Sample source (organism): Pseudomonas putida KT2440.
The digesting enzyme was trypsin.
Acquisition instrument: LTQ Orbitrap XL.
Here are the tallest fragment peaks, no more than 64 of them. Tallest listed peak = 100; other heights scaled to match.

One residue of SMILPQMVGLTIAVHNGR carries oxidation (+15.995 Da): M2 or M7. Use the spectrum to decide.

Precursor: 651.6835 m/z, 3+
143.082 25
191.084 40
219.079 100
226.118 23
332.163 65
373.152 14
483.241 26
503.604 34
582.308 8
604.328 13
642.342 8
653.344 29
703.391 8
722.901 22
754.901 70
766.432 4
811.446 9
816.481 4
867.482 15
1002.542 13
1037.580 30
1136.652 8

What is seen for b2 at 219.079, b3 at 332.163 and y14^2 at 754.901 fits M7 and does not fit M2. The modified residue is M7: SMILPQM[+15.9949]VGLTIAVHNGR.

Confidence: very high
Peak annotations: 483.241 y4; 582.308 y5; 653.344 y6; 766.432 y7; 867.482 y8; 1037.580 y10; 1136.652 y11; 642.342 y12^2; 754.901 y14^2; 811.446 y15^2; 219.079 b2; 332.163 b3; 722.901 y14-CH4SO^2; 191.084 a2; 226.118 PQ internal; 373.152 PQM[+15.9949] internal